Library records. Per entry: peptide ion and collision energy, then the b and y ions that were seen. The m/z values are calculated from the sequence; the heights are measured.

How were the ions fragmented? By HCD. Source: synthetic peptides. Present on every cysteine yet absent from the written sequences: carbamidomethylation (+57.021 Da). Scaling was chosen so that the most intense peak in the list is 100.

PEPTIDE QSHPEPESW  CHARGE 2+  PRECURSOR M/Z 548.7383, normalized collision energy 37
- 205.10 100 y1
- 216.10 2 b2
- 290.13 2 b5^2
- 292.13 60 y2
- 353.16 41 b3
- 450.21 2 b4
- 518.22 6 y4
- 579.25 24 b5
- 744.32 2 y6
- 805.35 14 b7
- 892.38 6 b8

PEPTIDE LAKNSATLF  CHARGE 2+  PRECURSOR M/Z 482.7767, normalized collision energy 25
- 166.09 100 y1
- 185.13 12 b2
- 279.17 36 y2
- 313.22 2 b3
- 343.70 14 b7^2
- 380.22 2 y3
- 400.24 12 b8^2
- 427.27 2 b4
- 451.26 1 y4
- 514.30 4 b5
- 585.34 14 b6
- 652.33 2 y6
- 686.38 91 b7
- 780.43 29 y7
- 799.47 57 b8
- 851.46 19 y8

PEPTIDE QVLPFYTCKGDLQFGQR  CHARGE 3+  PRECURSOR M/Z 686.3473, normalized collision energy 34
- 175.12 35 y1
- 228.13 53 b2
- 341.22 12 b3
- 360.20 21 y3
- 507.27 39 y4
- 524.78 11 y9^2
- 604.80 23 y10^2
- 635.33 24 y5
- 655.32 30 b11^2
- 655.32 30 y11^2
- 736.85 55 y12^2
- 748.40 57 b6
- 748.41 57 y6
- 810.39 45 y13^2
- 858.91 100 y14^2
- 863.44 20 y7
- 915.45 32 y15^2
- 920.46 99 y8
- 1048.55 37 y9
- 1208.58 33 y10
- 1309.62 39 b11
- 1309.63 39 y11
- 1472.70 14 y12
- 1619.76 7 y13

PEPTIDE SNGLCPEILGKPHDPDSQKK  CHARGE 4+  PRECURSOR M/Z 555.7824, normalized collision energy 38
- 147.11 51 y1
- 202.08 46 b2
- 259.10 45 b3
- 275.21 18 y2
- 351.69 12 y6^2
- 372.19 10 b4
- 477.74 13 y8^2
- 490.30 31 y4
- 526.26 48 y9^2
- 532.22 7 b5
- 563.64 22 y15^3
- 585.30 5 b11^2
- 590.31 9 y10^2
- 605.33 7 y5
- 616.98 11 y16^3
- 618.82 32 y11^2
- 633.83 5 b12^2
- 675.36 41 y12^2
- 702.38 100 y6
- 731.90 23 y13^2
- 796.43 12 y14^2
- 817.41 24 y7
- 844.95 25 y15^2
- 924.97 5 y16^2
- 954.46 14 y8
- 1051.52 68 y9
- 1236.63 6 y11

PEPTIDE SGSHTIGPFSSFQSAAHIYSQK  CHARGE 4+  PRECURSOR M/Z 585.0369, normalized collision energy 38
- 145.06 4 b2
- 147.11 31 y1
- 275.17 6 y2
- 362.20 19 y3
- 369.18 13 b8^2
- 388.21 8 y6^2
- 459.25 3 y8^2
- 470.20 27 b5
- 502.76 19 y9^2
- 525.27 44 y4
- 534.26 4 y14^3
- 566.79 9 y10^2
- 583.28 15 b6
- 638.35 23 y5
- 640.30 100 b7
- 683.84 6 y12^2
- 727.36 15 y13^2
- 737.36 4 b8
- 775.41 22 y6
- 846.45 19 y7
- 884.43 9 b9
- 917.48 17 y8
- 1004.52 33 y9
- 1132.57 9 y10